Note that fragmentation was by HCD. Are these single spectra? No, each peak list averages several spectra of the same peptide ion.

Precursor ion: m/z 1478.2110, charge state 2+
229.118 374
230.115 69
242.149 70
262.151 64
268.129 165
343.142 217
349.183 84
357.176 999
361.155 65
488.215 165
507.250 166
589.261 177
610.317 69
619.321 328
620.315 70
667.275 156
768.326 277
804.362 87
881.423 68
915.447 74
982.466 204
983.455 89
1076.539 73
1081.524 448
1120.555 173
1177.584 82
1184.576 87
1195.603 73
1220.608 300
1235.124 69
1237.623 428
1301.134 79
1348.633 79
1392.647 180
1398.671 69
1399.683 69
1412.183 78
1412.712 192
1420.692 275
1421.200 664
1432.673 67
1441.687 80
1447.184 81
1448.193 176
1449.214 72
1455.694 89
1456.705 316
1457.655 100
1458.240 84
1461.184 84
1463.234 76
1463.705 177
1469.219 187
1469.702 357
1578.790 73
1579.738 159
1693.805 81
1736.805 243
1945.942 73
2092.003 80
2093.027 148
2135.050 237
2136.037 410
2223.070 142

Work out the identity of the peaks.
* 262.151 = y2 +SR
* 349.183 = y3 +S
* 507.250 = y5 +SA
* 667.275 = y6 +C[+57.0215]
* 768.326 = y7 +T
* 881.423 = y8 +I
* 982.466 = y9 +T
* 1081.524 = y10 +V
* 1237.623 = y11 +R
* 1076.539 = y21^2+
* 1420.692 = y27^2+
* 229.118 = b2 +DI
* 357.176 = b3 +Q
* 488.215 = b4 +M
* 589.261 = b5 +T
* 804.362 = b7 +QS
* 1220.608 = y11-NH3
* 1392.647 = y13-NH3
* 1736.805 = y17-NH3
* 2135.050 = y21-NH3
* 1412.183 = y27-NH3^2+
* 1184.576 = b11-H2O
* 1469.219 = parent-H2O^2+
* 1469.702 = parent-NH3^2+
* 230.115 = internal TQ
* 242.149 = internal IQ
* 343.142 = internal QMT-H2O
* 361.155 = internal QMT
* 983.455 = y9 13C
* 1421.200 = y27^2+ 13C
* 2136.037 = y21-NH3 13C

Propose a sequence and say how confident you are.
DIQMTQSPSTLSASVGDRVTITC[+57.0215]SASSR (prob. 99%)

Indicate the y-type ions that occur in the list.
y2, y3, y5, y6, y7, y8, y9, y10, y11, y21 and y27.

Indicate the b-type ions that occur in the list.
b2, b3, b4, b5 and b7.

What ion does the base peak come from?
The identity of the m/z 357.176 peak is b3: the first 3 residues (DIQ), charge 1+.